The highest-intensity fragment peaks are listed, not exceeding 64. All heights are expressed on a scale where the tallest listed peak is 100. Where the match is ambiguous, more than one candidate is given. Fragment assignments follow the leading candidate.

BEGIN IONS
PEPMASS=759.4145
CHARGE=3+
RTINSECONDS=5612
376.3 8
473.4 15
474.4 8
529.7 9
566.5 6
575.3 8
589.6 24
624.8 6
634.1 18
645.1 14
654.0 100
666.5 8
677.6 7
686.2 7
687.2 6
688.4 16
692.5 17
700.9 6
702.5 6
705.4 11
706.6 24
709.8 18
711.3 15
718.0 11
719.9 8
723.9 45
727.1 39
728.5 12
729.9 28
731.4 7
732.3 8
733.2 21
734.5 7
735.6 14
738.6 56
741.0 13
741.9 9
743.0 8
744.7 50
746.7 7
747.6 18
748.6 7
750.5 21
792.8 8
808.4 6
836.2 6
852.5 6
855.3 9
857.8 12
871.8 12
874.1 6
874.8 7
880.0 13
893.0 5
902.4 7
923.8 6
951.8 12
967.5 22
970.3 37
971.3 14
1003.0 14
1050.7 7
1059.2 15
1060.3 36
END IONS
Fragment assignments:
589.6 y_9^2+
654.0 y_10^2+
692.5 b_4
711.3 y_11^2+
855.3 b_5
967.5 y_15^2+
1003.0 b_14^2+
What it could be:
#1 (+229.16)-ISVYYN(+0.98)EATGGK(+229.16)YVPR - 0.99
Formula: C99[13C]8H164N22[15N]2O30; Calculated mass: 2275.2254 Da; Error: -1.6 ppm; Matched intensity: 20%; Cleavages seen: 6 of 15; Taxon: Homo sapiens; Observed mass: 2275.222 Da; Residues the ladder does not order: S2-Y4, A8-V14, P15-R16

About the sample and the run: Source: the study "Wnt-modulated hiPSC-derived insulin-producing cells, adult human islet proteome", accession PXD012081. Species: Homo sapiens. Digestion enzyme: trypsin. Tandem mass spectra were obtained on Orbitrap Fusion by means of CID fragmentation. Low-resolution MS/MS; allow 0.5 m/z on fragment masses.